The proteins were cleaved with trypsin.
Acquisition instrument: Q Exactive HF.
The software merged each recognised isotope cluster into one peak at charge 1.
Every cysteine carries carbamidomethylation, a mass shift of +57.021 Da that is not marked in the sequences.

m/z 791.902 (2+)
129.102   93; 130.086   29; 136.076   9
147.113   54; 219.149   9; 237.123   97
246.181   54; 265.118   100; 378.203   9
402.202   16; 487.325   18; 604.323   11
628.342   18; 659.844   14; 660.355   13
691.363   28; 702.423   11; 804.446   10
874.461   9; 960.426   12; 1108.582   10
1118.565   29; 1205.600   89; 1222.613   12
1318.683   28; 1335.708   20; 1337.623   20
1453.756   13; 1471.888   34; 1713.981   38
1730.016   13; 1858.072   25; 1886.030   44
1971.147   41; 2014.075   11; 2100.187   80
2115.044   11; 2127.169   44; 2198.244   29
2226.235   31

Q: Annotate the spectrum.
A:
147.11	y1
246.18	y2
691.36	y6
804.45	y7
1118.57	y10
1205.60	y11
1318.68	y12
659.84	y12^2
265.12	b2
378.20	b3
1337.62	b12
129.10	y1-18
130.09	y1-17
237.12	a2
136.08	imm Y

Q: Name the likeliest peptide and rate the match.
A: TYISGEQISKDDVK [firm]